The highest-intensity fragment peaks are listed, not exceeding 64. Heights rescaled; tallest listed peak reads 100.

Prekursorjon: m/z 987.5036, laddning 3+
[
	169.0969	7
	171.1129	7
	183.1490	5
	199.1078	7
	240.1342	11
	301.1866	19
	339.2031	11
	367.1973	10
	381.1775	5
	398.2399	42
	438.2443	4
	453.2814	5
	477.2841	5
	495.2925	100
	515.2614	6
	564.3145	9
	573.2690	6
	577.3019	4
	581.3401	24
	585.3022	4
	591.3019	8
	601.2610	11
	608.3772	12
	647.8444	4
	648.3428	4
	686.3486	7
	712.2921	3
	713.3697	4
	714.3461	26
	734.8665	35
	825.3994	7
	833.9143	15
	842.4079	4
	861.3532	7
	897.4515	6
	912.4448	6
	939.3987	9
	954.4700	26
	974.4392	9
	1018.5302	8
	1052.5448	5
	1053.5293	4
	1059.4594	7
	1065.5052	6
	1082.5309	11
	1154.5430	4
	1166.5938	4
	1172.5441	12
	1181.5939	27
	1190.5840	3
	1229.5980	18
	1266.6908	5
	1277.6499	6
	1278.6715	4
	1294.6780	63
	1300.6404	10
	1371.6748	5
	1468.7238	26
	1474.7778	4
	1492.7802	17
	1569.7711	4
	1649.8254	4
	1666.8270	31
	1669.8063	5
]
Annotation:
495.2925: y5
1294.6780: b12
398.2399: y4
734.8665: y14++
1666.8270: y16
1181.5939: b11
954.4700: y9
1468.7238: y14
581.3401: b5
301.1866: y3
1229.5980: y11
1492.7802: b14
833.9143: y16++
608.3772: y6
240.1342: int. PAA
1082.5309: y10
339.2031: int. PIQ
601.2610: int. PGPEGY
1300.6404: y12
367.1973: int. PTPA
564.3145: b5-NH3
1018.5302: b10
591.3019: b11++
199.1078: int. PT
171.1129: int. PT-CO
825.3994: y16-NH3++
169.0969: int. PA
1277.6499: b12-NH3
1065.5052: y10-NH3
515.2614: int. PAAFQ
897.4515: y8
1266.6908: a12
381.1775: int. PGPE
1371.6748: y13
453.2814: b4
1474.7778: b14-H2O
648.3428: b12++ 13C
1569.7711: y15
647.8444: b12++
585.3022: int. PTPAAF
1190.5840: y23++
Possible sequences:
* KNPIQPGPEGYIPTPAAFQGC(pam)DLPPPGK (likely)

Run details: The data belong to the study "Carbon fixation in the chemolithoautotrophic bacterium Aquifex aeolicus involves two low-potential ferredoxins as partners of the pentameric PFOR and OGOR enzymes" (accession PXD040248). The specimen is from Aquifex aeolicus. Sample details: strain: VF5; material: cells; medium: SME mineral medium with H2/CO2 and thiosulfate; time: late exponential phase; extract: soluble fraction. Proteins were proteolysed with trypsin. Fragmentation by HCD; spectra measured on Q Exactive.